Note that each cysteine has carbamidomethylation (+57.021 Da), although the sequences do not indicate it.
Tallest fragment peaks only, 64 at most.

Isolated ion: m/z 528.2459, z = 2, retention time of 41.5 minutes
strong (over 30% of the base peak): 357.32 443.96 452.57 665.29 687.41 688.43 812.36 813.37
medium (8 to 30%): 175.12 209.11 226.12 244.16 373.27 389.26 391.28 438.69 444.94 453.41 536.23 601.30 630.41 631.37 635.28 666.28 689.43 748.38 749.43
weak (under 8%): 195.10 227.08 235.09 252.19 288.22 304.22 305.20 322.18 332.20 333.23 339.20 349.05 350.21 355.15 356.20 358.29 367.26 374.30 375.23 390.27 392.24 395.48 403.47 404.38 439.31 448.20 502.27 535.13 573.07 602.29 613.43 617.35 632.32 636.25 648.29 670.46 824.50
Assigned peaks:
| m/z | ion |
|---|---|
| 812.36 | y6 |
| 665.29 | y5 |
| 813.37 | y6 isotope |
| 226.12 | b2-H2O |
| 635.28 | b5 |
| 536.23 | y4 |
| 666.28 | y5 isotope |
| 391.28 | b3 |
| 373.27 | b3-H2O |
| 244.16 | b2 |
| 175.12 | y1 |
| 636.25 | b5 isotope |
| 502.27 | b4-H2O |
| 648.29 | y5-NH3 |
| 617.35 | b5-H2O |
| 392.24 | b3 isotope |
Candidates:
* DKFEDM[+15.9949]VR [firm]
Chemical formula: C44H70N12O16S | Monoisotopic mass: 1054.4753 Da | Mass error: +1.8 ppm | Bonds covered: 5 of 7 | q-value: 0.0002 | Neutral mass: 1054.477 Da | Residues whose order the peaks leave open: D1-K2, M6-V7

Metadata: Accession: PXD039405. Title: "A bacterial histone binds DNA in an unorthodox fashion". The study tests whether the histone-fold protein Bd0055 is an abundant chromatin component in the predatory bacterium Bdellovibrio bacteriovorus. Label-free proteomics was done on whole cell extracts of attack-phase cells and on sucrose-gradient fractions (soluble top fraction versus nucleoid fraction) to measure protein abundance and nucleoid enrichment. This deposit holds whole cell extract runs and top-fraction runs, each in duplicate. The sample: organism: Bdellovibrio bacteriovorus; material: cells; extract: sucrose gradient top fraction (soluble cytosolic proteins); method: LTQ Orbitrap Velos, CID, 120 min stepped gradient. The proteins had been digested by trypsin. Tandem mass spectra were obtained by CID. Fragment m/z values are accurate only to about 0.5.